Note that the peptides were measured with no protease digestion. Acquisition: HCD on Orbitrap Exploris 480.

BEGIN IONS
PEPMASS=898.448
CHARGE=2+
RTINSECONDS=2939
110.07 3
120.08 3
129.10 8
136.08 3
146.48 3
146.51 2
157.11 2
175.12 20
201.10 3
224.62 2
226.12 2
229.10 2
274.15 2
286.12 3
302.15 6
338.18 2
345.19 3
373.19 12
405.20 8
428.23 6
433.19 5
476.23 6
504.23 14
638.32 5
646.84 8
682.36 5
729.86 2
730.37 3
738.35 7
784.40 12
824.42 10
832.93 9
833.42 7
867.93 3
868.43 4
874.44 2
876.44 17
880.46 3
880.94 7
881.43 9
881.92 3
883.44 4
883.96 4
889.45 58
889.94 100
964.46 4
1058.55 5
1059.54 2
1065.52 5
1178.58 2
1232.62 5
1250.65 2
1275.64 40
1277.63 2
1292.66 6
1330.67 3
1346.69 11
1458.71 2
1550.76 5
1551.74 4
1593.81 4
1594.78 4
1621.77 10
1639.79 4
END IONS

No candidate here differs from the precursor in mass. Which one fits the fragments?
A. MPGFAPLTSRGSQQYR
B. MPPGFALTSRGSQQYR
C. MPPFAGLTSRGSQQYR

A, that is, MPGFAPLTSRGSQQYR. Ion types: b and y; matched: 17 for A, 11 for B and 11 for C.

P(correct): 0.99
Matched peaks:
imm. F: 120.08
imm. Y: 136.08
y1-H2O: 157.11
y1: 175.12
a2: 201.10
b2: 229.10
b3: 286.12
int. PGF: 302.15
y2: 338.18
int. PGFA: 373.19
a4: 405.20
b4: 433.19
a5: 476.23
b5: 504.23
y11-NH3++: 638.32
y11++: 646.84
y12++: 682.36
b14++: 729.86
y6: 738.35
y14++: 784.40
y15-NH3++: 824.42
y15++: 832.93
y7-H2O: 876.44
precursor-H2O++: 889.45
precursor-NH3++: 889.94
y8-NH3: 964.46
b10: 1058.55
y9-NH3: 1065.52
y10-NH3: 1178.58
y11-NH3: 1275.64
y11: 1292.66
b13: 1330.67
y12-NH3: 1346.69
b14: 1458.71
y14-NH3: 1550.76
b15: 1621.77